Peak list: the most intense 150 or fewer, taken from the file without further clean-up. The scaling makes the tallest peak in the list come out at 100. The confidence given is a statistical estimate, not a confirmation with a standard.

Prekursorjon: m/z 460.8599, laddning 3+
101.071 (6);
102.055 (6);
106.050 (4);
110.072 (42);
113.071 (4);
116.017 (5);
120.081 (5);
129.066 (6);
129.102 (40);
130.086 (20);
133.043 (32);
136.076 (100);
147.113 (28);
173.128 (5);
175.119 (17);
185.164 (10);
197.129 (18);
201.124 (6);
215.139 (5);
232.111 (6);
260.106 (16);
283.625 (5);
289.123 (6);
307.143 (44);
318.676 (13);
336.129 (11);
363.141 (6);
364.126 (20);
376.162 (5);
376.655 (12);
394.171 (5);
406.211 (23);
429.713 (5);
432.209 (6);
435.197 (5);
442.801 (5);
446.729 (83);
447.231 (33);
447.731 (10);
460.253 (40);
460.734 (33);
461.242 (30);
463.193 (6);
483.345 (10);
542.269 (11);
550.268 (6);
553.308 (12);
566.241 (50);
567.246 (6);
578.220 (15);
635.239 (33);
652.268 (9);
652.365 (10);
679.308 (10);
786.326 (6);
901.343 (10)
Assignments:
147.113	y1
307.143	y2
406.211	y3
566.241	y4
283.625	y4^2
786.326	y6
652.268	b6
129.102	y1-H2O
130.086	y1-NH3
363.141	b3-H2O
364.126	b3-NH3
463.193	b4-NH3
578.220	b5-NH3
289.123	b5-H2O^2
635.239	b6-NH3
101.071	a1
232.111	int(C[Carbamidomethyl]V-CO)
260.106	int(C[Carbamidomethyl]V)
110.072	immonium H
133.043	immonium C(cam)
136.076	immonium Y
567.246	y4 13C
Suggested sequence: QDHVDGYC[Carbamidomethyl]VC[Carbamidomethyl]K
Match probability: 99%
Modifications: carbamidomethylation on C8 and carbamidomethylation on C10; Monoisotopic mass: 1379.5598 Da; Backbone bonds with an ion: 6 of 10; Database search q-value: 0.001; Source protein: Exonuclease 1 (TGVEG_462964, B9Q6X4); Position in protein: 269-279; Protein's organism: Toxoplasma gondii; Residues whose order the peaks leave open: Q1-D5

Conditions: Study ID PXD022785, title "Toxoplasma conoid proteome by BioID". The sample comes from Toxoplasma gondii RH. The sample: strain: RH Δku80 TATi; material: tachyzoites; treatment: biotin; dose: 150 µM; time: 24 h; medium: ED1 medium in human foreskin fibroblasts; extract: streptavidin pulldown. Digestion enzyme: trypsin. The spectra were recorded on Q Exactive.